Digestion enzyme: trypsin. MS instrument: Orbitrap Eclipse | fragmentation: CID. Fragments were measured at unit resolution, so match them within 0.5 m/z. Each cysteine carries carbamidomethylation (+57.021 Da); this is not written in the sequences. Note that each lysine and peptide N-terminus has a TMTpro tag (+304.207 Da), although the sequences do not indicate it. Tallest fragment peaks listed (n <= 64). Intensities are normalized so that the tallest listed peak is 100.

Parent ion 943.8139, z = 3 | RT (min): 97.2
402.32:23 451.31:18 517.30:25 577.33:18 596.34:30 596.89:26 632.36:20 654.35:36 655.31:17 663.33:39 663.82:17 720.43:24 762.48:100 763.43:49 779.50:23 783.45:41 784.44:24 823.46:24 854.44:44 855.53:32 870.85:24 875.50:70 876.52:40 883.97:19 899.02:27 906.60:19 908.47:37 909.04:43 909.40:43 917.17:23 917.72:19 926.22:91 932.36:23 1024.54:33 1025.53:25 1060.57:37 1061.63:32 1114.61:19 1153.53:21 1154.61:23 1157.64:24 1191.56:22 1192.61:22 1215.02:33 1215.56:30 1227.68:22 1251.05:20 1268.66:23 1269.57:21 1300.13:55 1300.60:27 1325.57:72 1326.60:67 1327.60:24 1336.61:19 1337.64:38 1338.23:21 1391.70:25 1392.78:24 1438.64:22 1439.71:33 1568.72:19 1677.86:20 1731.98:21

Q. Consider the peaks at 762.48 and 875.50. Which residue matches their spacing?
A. The interval measures 113.02 and matches leucine or isoleucine (L/I), residue mass 113.08.

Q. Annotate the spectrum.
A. 402.32 -> y4; 517.30 -> y5 +D; 654.35 -> y6 +H; 783.45 -> y7 +E; 854.44 -> y8 +A; 1024.54 -> y10 +GL; 1153.53 -> y11 +E; 577.33 -> y11^2+; 1268.66 -> y12 +D; 1325.57 -> y13 +G; 1438.64 -> y14 +L; 762.48 -> b4; 875.50 -> b5 +L; 1060.57 -> b7 +GQ; 1191.56 -> b8 +M; 596.34 -> b8^2+; 1391.70 -> b10 +AE; 1215.02 -> b20^2+; 1300.13 -> b22^2+ +AV; 663.33 -> y13^2+ or b3; 655.31 -> y6 isotope; 763.43 -> b4 isotope; 876.52 -> b5 isotope; 1025.53 -> y10 isotope; 1269.57 -> y12 isotope; 1326.60 -> y13 isotope; 1392.78 -> b10 isotope

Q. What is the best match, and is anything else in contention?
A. TWAVLGQMAELGDEGLAEHDAVGR, probability 0.99

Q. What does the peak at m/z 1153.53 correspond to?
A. The peak at m/z 1153.53 is y11: the last 11 residues (EGLAEHDAVGR), charge 1+.

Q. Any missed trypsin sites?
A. No site was missed.

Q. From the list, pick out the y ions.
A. y4, y5, y6, y7, y8, y10, y11, y12, y13 and y14.

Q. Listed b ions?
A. b4, b5, b7, b8, b10, b20 and b22.